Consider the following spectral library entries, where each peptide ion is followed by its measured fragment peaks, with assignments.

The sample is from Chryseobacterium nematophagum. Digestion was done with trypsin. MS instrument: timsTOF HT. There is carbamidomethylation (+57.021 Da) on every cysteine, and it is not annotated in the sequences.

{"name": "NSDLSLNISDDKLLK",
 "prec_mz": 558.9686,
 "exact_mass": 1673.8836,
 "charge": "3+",
 "data": [[276.157,63],[298.089,62],[298.140,121],[326.133,53],[340.144,57],[385.173,58],[428.248,62],[436.229,56],[501.370,72,"y4"],[515.283,61],[522.215,65],[523.299,59,"y9²⁺"],[532.246,71],[533.287,70],[541.263,87],[546.976,52],[585.325,111],[588.318,56],[598.393,52,"y5-H2O"],[612.285,65],[612.298,64,"b6-H2O"],[616.407,105,"y5"],[630.320,77,"b6"],[646.349,67],[653.299,52],[671.393,52,"y12-NH3²⁺"],[672.358,97],[679.905,128,"y12²⁺"],[680.396,111],[709.314,56],[716.335,93],[731.012,56],[731.433,268,"y6"],[732.272,55],[737.912,56],[742.369,74],[777.410,77],[785.456,66],[786.422,156],[800.402,65],[818.463,1000,"y7"],[818.468,53],[876.432,55],[899.481,57],[931.551,350,"y8"],[962.383,72],[972.412,84],[987.525,59],[1003.535,107],[1045.589,369,"y9"],[1082.490,66],[1099.510,103],[1117.533,329],[1117.597,341],[1118.518,208],[1128.516,60],[1158.673,248,"y10"],[1228.662,90,"y11-NH3"],[1245.713,351,"y11"],[1358.804,229,"y12"],[1439.759,69],[1455.793,71,"y13-H2O"],[1473.823,133,"y13"],[1674.446,91]]}
Probability correct: 99%

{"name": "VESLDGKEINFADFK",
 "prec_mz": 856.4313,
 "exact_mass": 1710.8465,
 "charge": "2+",
 "data": [[294.180,17,"y2"],[409.205,16,"y3"],[480.242,10,"y4"],[544.259,10,"b5"],[729.380,10,"b7"],[741.350,17,"y6"],[854.437,16,"y7"],[971.508,11,"b9"],[983.485,28,"y8"],[1168.602,41,"y10"],[1283.627,14,"y11"],[1284.632,14,"y11+i"],[1396.711,29,"y12"],[1418.676,33],[1418.681,14,"b13"],[1483.745,89,"y13"],[1612.794,23,"y14"],[1693.844,44],[1711.856,1000,"parent"]]}
Probability correct: 99%